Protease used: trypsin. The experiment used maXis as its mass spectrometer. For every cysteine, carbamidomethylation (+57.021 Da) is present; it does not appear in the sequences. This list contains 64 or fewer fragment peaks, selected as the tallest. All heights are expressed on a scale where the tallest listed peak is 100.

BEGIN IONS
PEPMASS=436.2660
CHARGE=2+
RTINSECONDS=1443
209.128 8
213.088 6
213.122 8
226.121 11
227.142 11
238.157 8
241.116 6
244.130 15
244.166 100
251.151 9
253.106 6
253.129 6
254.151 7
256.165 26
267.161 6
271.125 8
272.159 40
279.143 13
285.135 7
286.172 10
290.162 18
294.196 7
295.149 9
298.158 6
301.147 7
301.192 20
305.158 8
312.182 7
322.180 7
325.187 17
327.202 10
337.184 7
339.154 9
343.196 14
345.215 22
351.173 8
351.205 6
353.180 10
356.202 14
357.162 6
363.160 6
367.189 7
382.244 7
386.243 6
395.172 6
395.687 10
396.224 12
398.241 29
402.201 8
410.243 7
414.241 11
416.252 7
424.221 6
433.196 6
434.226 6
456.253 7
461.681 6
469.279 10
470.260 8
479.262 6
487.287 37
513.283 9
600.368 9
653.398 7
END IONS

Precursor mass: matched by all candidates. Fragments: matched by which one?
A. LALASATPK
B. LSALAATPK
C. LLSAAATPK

Answer: B (LSALAATPK). For the b and y ions, the match counts are 3 for A, 6 for B and 4 for C.

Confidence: 99%
Marked peaks: 244.166 is y2, 345.215 is y3, 416.252 is y4, 487.287 is y5, 600.368 is y6, 272.159 is b3, 227.142 is y2-17, 327.202 is y3-18, 398.241 is y4-18, 469.279 is y5-18, 470.260 is y5-17, 653.398 is y7-18, 254.151 is b3-18, 226.121 is int AAT-18, 244.130 is int AAT, 256.165 is int ALA, 343.196 is int SALA